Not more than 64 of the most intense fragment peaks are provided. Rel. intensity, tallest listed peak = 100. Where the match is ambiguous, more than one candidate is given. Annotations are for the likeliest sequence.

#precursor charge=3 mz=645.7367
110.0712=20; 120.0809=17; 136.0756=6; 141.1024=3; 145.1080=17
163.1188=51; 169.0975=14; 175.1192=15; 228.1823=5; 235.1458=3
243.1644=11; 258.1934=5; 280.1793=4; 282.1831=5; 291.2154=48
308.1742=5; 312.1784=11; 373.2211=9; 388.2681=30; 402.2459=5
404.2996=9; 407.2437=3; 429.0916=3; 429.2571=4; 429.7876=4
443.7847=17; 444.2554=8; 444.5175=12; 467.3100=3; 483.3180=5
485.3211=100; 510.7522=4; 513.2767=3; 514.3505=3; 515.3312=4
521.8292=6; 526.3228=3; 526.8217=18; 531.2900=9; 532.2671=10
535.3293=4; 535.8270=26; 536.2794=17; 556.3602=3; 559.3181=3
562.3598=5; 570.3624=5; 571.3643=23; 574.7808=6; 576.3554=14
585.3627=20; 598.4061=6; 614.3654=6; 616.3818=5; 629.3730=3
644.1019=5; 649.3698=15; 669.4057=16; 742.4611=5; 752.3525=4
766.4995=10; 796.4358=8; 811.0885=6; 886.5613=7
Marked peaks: 291.2154 [y1+]; 388.2681 [y2+]; 485.3211 [y3+]; 243.1644 [y3++]; 598.4061 [y4+]; 766.4995 [y6+]; 258.1934 [b1+]; 373.2211 [b2+]; 614.3654 [b4+]; 886.5613 [b5+]; 443.7847 [b5++]; 535.8270 [b7++]; 585.3627 [b8++]; 669.4057 [b10++]; 467.3100 [y3-H2O+]; 526.8217 [b7-H2O++]; 576.3554 [b8-H2O++]; 141.1024 [PA-CO internal]; 169.0975 [PA internal]; 282.1831 [PAI internal]; 514.3505 [LQK[+144.1021] internal]; 556.3602 [K[+144.1021]PSV internal]; 629.3730 [DLQK[+144.1021] internal]; 145.1080 [tag ion]
Best hit: [+144.1021]-LDLQK[+144.1021]PSVPAIPPK[+144.1021]
How sure: 99%
Modifications: an iTRAQ 4-plex tag on the N-terminus, an iTRAQ 4-plex tag on K5 and an iTRAQ 4-plex tag on K14
Calculated mass: 1934.1930 Da
Precursor error: -2.4 ppm
Bonds covered: 10 of 13
Taxon: Homo sapiens
Measured neutral mass: 1934.188 Da
Order not shown by the fragments: L3-Q4, P6-S7, P9-A10

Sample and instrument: The sample comes from Homo sapiens. Sample conditions: strain: HCT116; material: cells; health: colorectal cancer; itraq mix: metastatic clone (116, 117) vs non-metastatic parent clone (114, 115). Proteolysis was carried out with trypsin. Spectrometer: LTQ Orbitrap Velos.